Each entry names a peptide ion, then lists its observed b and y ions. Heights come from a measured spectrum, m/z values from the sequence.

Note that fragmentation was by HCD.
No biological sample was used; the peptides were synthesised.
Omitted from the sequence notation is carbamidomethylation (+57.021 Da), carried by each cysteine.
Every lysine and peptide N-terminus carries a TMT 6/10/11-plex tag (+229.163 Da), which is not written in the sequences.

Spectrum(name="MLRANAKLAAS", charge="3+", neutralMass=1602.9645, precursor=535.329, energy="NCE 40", mz=[106.050,177.087,315.702,359.737,361.208,408.242,443.760,452.277,474.295,565.846,622.389,630.396,701.433,714.450,718.466,789.503,886.513,903.546,974.583], h=[39,46,68,32,100,21,14,25,89,18,89,25,21,25,39,29,79,57,21], ann=["y1","y2","b3++","y5++","y4","b5++","b6++","y7++","b2","y9++","y10++","b3","b4","b9++","y5","y6","b6","y7","y8"])

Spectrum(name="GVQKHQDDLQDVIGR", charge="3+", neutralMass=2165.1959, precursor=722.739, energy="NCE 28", mz=[175.119,232.140,287.192,386.260,436.292,444.293,504.821,514.319,559.320,568.851,626.364,648.321,683.878,687.378,740.420,800.462,804.449,826.950,861.962,890.979,915.489,940.513,968.039,996.549,1030.516,1158.575,1295.634], h=[51,19,16,19,22,95,43,19,11,24,49,5,86,14,14,73,14,8,100,14,54,5,5,32,32,27,24], ann=["y1","y2","b1","b2","b4++","y4","b5++","b3","y5","b6++","b7++","y11++","b8++","y6","b9++","y7","b10++","y12++","b11++","y13++","y8","y14++","b13++","b14++","y9","y10","y11"])

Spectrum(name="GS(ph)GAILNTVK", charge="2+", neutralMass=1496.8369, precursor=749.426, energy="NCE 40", mz=[287.192,376.276,454.190,475.344,511.211,576.392,582.249,690.435,695.333,803.519,808.417,916.603,922.460,987.640,1044.661], h=[33,100,5,36,3,31,19,40,12,30,5,9,3,3,9], ann=["b1","y1","b2","y2","b3","y3","b4","y4","b5","y5","b6","y6","b7","y7","y8"])

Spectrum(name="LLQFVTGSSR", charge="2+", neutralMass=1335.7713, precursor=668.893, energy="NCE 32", mz=[175.119,262.151,343.254,349.183,406.204,456.338,507.252,584.397,606.321,731.465,753.389,830.534,881.448,931.581,988.603,994.532,1075.635,1162.667], h=[42,5,88,4,10,45,15,46,17,50,37,48,57,25,12,100,17,20], ann=["y1","y2","b1","y3","y4","b2","y5","b3","y6","b4","y7","b5","y8","b6","b7","y9","b8","b9"])

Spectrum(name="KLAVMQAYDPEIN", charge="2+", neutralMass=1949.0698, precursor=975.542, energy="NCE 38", mz=[133.061,246.145,375.187,472.240,565.362,587.428,600.881,682.412,700.512,739.926,771.549,788.452,852.973,870.618,1001.658,1129.717,1200.754,1363.817,1478.844], h=[12,17,1,16,100,32,70,12,20,90,36,2,3,33,23,22,13,5,15], ann=["y1","y2","y3","y4","b6++","b1","b7++","b8++","b2","b9++","b3","b10++","b11++","b4","b5","b6","b7","b8","b9"])

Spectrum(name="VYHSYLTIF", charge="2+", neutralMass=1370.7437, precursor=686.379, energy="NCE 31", mz=[166.086,279.170,329.239,358.700,440.232,440.732,496.774,547.298,603.840,629.361,716.393,879.456,880.456,992.540,1093.588], h=[7,13,7,77,100,27,87,43,17,43,50,37,7,27,10], ann=["y1","y2","b1","b4++","b5++","y7++","b6++","b7++","b8++","b3","b4","b5","y7","b6","b7"])

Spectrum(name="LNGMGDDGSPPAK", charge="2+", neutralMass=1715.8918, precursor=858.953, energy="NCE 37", mz=[343.254,376.276,447.313,457.297,514.319,544.366,641.418,645.359,702.381,728.450,785.472,817.408,900.499,932.435,989.456,1015.526,1072.547,1076.488,1173.541,1203.588,1260.609,1341.631,1374.652], h=[22,51,5,21,15,28,100,13,6,6,26,22,10,32,10,2,7,24,1,2,3,3,4], ann=["b1","y1","y2","b2","b3","y3","y4","b4","b5","y5","y6","b6","y7","b7","b8","y8","y9","b9","b10","y10","y11","b12","y12"])

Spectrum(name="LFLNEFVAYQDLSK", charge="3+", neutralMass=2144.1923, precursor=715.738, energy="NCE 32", mz=[288.700,343.254,376.276,410.242,463.308,490.323,491.774,576.392,603.407,691.419,717.450,819.477,846.492,982.541,993.561,1053.578,1092.629,1152.646,1163.666,1299.715,1326.729,1569.815], h=[1,4,47,4,100,8,3,53,13,87,17,44,93,27,79,24,44,4,55,1,8,2], ann=["y3++","b1","y1","y5++","y2","b2","y6++","y3","b3","y4","b4","y5","b5","y6","b6","y7","b7","y8","b8","y9","b9","b11"])

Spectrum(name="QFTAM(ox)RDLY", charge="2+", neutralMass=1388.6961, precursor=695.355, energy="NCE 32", mz=[182.081,295.165,358.229,410.192,490.763,505.297,548.276,566.293,604.818,606.345,677.382,824.417,885.413,1032.482], h=[21,7,92,3,8,48,38,25,8,66,100,10,5,13], ann=["y1","y2","b1","y3","b6++","b2","b7++","y4","b8++","b3","b4","b5","y7","y8"])

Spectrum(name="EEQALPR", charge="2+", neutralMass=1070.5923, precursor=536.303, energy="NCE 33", mz=[175.119,272.172,359.213,385.256,456.293,488.255,584.352,616.314,687.351,713.394,800.435,897.488], h=[45,32,18,8,5,31,33,25,76,24,100,8], ann=["y1","y2","b1","y3","y4","b2","y5","b3","b4","y6","b5","b6"])

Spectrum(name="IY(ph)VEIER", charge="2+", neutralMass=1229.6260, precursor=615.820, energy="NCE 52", mz=[175.119,304.162,343.254,417.246,546.288,586.284,645.357,685.352,814.395], h=[100,17,62,17,4,56,3,13,9], ann=["y1","y2","b1","y3","y4","b2","y5","b3","b4"])

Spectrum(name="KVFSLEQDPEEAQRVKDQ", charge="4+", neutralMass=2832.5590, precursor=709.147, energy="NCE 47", mz=[147.076,294.218,343.752,417.286,437.769,460.802,517.344,537.317,581.865,587.428,601.838,619.361,645.895,666.359,686.497,703.408,714.886,718.430,833.565,916.496,920.597,1033.681,1405.809,1428.764], h=[22,87,57,77,4,100,43,14,50,56,11,31,14,4,12,57,34,28,13,7,12,5,4,12], ann=["y1","b1++","b2++","b3++","y5++","b4++","b5++","y7++","b6++","b1","y8++","y3","b7++","y9++","b2","b8++","y10++","y4","b3","b12++","b4","b5","b8","y10"])

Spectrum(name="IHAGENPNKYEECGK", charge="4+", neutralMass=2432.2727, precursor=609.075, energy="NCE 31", mz=[240.660,276.179,297.168,304.690,343.254,361.689,369.211,376.276,426.232,433.297,473.942,474.759,480.313,507.742,528.281,531.780,551.350,566.296,571.310,593.328,608.372,614.325,686.371,710.409,722.370,737.414,743.392,791.919,848.940,851.457,856.462,913.461,920.983,941.972,977.491,1014.476], h=[18,11,9,21,10,2,28,9,81,40,24,9,29,2,61,6,8,9,12,39,6,11,23,7,35,17,20,100,16,50,6,4,5,6,4,15], ann=["b2++","b3++","y3++","b4++","b1","y4++","b5++","y1","b6++","y2","b9+++","b7++","b2","y6++","y9+++","b8++","b3","y10+++","b11+++","y3","b4","b12+++","y7++","b9++","y4","b5","y8++","y9++","y10++","b6","b11++","y11++","b12++","y12++","y13++","y6"])